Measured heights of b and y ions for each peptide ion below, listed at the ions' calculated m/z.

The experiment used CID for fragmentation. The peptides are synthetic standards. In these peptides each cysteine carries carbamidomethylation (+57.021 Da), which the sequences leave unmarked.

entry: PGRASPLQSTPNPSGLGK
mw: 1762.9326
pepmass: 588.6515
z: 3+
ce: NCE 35
x: [204.134, 283.656, 340.198, 385.214, 404.227, 435.738, 447.743, 461.272, 469.252, 479.254, 498.267, 543.283, 546.793, 558.325, 566.305, 603.815, 648.351, 652.341, 672.367, 679.389, 691.867, 695.857, 769.420, 780.910, 807.447, 809.421, 833.947, 870.468, 894.479, 957.500, 995.527]
int: [2, 1, 4, 20, 31, 5, 10, 3, 3, 2, 45, 5, 3, 12, 2, 5, 3, 1, 3, 12, 1, 2, 100, 9, 6, 2, 4, 6, 2, 15, 8]
assignment: ["y2", "b6++", "b7++", "y8++", "b8++", "y9++", "b9++", "y5", "b5", "y10++", "b10++", "y11++", "b11++", "y6", "b6", "b12++", "y13++", "b13++", "y7", "b7", "y14++", "b14++", "y8", "b16++", "b8", "b17++", "y17++", "y9", "b9", "y10", "b10"]

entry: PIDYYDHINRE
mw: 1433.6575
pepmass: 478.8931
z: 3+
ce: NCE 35
x: [209.606, 211.144, 304.162, 326.171, 334.677, 392.191, 418.204, 452.695, 473.723, 489.234, 509.237, 531.289, 555.254, 566.259, 612.768, 644.309, 652.298, 668.347, 669.310, 767.325, 783.374, 904.384, 946.438]
int: [1, 8, 2, 6, 19, 5, 19, 11, 2, 2, 3, 19, 21, 1, 100, 2, 4, 8, 57, 7, 6, 2, 2]
assignment: ["y3++", "b2", "y2", "b3", "y5++", "y6++", "y3", "b7++", "y7++", "b4", "b8++", "y4", "y8++", "b9++", "y9++", "b10++", "b5", "y5", "y10++", "b6", "y6", "b7", "y7"]

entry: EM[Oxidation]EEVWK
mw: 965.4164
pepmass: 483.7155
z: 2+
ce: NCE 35
x: [147.113, 277.085, 333.192, 419.194, 432.261, 561.303, 690.346, 820.318, 837.381]
int: [12, 3, 100, 2, 51, 22, 31, 6, 1]
assignment: ["y1", "b2", "y2", "y6++", "y3", "y4", "y5", "b6", "y6"]

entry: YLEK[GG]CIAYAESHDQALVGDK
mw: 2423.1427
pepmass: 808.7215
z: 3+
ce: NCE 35
x: [262.140, 277.155, 319.161, 324.671, 365.708, 406.197, 418.230, 423.222, 461.229, 491.751, 531.314, 535.267, 578.279, 599.789, 602.351, 613.797, 635.307, 648.335, 678.319, 716.839, 721.835, 730.409, 752.357, 790.364, 845.436, 847.878, 888.915, 921.450, 947.425, 982.495, 992.487, 1003.967, 1009.984, 1053.502, 1069.527, 1074.505, 1082.012, 1131.047, 1139.526, 1155.550, 1198.570, 1226.587, 1269.607, 1355.630, 1442.662, 1503.707]
int: [1, 3, 3, 2, 1, 3, 16, 1, 12, 5, 10, 5, 5, 4, 13, 6, 11, 10, 100, 36, 10, 17, 21, 29, 13, 5, 42, 9, 6, 8, 7, 5, 32, 11, 9, 42, 6, 7, 8, 8, 4, 3, 2, 5, 2, 2]
assignment: ["y2", "b2", "y3", "b4++", "y7++", "b3", "y4", "y8++", "b6++", "y9++", "y5", "y10++", "b8++", "y11++", "y6", "b9++", "y12++", "b4", "b10++", "y13++", "b11++", "y7", "y14++", "b12++", "y8", "b13++", "y16++", "b6", "b15++", "y9", "b7", "b16++", "y17++", "b17++", "y10", "y18++", "b18++", "y19++", "b19++", "b8", "y11", "b9", "y12", "b10", "b11", "y14"]

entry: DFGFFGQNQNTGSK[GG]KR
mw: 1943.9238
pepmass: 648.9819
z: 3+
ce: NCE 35
x: [263.103, 320.124, 452.752, 467.193, 516.781, 573.802, 614.261, 637.832, 666.342, 739.877, 799.341, 813.411, 841.922]
int: [6, 10, 1, 8, 1, 6, 8, 9, 52, 100, 1, 15, 83]
assignment: ["b2", "b3", "y7++", "b4", "y8++", "y9++", "b5", "y10++", "y11++", "y12++", "b7", "y13++", "y14++"]

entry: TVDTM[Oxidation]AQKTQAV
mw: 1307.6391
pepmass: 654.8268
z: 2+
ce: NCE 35
x: [189.123, 201.123, 316.150, 317.182, 417.198, 418.230, 446.216, 496.740, 497.255, 546.325, 554.769, 560.769, 564.233, 596.287, 635.271, 674.383, 745.420, 763.329, 891.424, 892.456, 992.472, 993.503, 1108.530, 1120.530]
int: [3, 3, 5, 4, 3, 11, 5, 11, 5, 55, 26, 71, 12, 100, 9, 10, 29, 22, 20, 14, 15, 11, 13, 22]
assignment: ["y2", "b2", "b3", "y3", "b4", "y4", "b8++", "b9++", "y9++", "y5", "y10++", "b10++", "b5", "b11++", "b6", "y6", "y7", "b7", "b8", "y8", "b9", "y9", "y10", "b10"]

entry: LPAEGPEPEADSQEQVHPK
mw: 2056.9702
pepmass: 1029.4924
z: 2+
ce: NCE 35
x: [381.224, 411.224, 468.245, 480.293, 608.352, 682.826, 694.341, 737.394, 747.347, 791.393, 795.873, 824.384, 865.453, 888.905, 907.913, 920.436, 924.424, 952.485, 956.440, 972.950, 991.473, 1067.512, 1106.500, 1138.549, 1193.532, 1267.591, 1321.591, 1364.644, 1450.633, 1493.687, 1578.692, 1590.740, 1647.761, 1677.760, 1776.803, 1814.819, 1847.841]
int: [12, 6, 4, 4, 7, 28, 37, 8, 1, 1, 17, 53, 4, 29, 77, 14, 38, 65, 8, 53, 9, 21, 49, 28, 3, 5, 5, 100, 9, 3, 5, 19, 19, 21, 2, 15, 4]
assignment: ["y3", "b4", "b5", "y4", "y5", "y12++", "b7", "y6", "y13++", "b8", "y14++", "y15++", "y7", "y16++", "b17++", "b9", "y17++", "y8", "b18++", "y18++", "b10", "y9", "b11", "y10", "b12", "y11", "b13", "y12", "b14", "y13", "b15", "y14", "y15", "b16", "y16", "b17", "y17"]

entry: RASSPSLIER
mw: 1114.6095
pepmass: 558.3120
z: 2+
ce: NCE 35
x: [175.119, 228.146, 304.162, 315.178, 402.210, 417.246, 530.330, 586.294, 617.362, 699.378, 714.414, 801.446, 812.462, 888.479, 941.505, 959.516]
int: [32, 3, 5, 3, 8, 5, 5, 14, 3, 62, 30, 11, 54, 35, 100, 54]
assignment: ["y1", "b2", "y2", "b3", "b4", "y3", "y4", "b6", "y5", "b7", "y6", "y7", "b8", "y8", "b9", "y9"]

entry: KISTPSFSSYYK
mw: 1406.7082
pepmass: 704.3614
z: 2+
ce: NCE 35
x: [242.186, 310.176, 329.218, 430.266, 473.239, 489.732, 540.256, 560.271, 640.314, 647.304, 761.419, 794.372, 848.451, 881.404, 935.483, 978.457, 1079.504, 1098.547, 1166.536, 1261.610, 1279.620]
int: [4, 4, 2, 8, 2, 2, 2, 3, 2, 6, 3, 3, 3, 4, 2, 78, 17, 12, 100, 12, 47]
assignment: ["b2", "y2", "b3", "b4", "y3", "y8++", "y9++", "y4", "y11++", "y5", "b7", "y6", "b8", "y7", "b9", "y8", "y9", "b10", "y10", "b11", "y11"]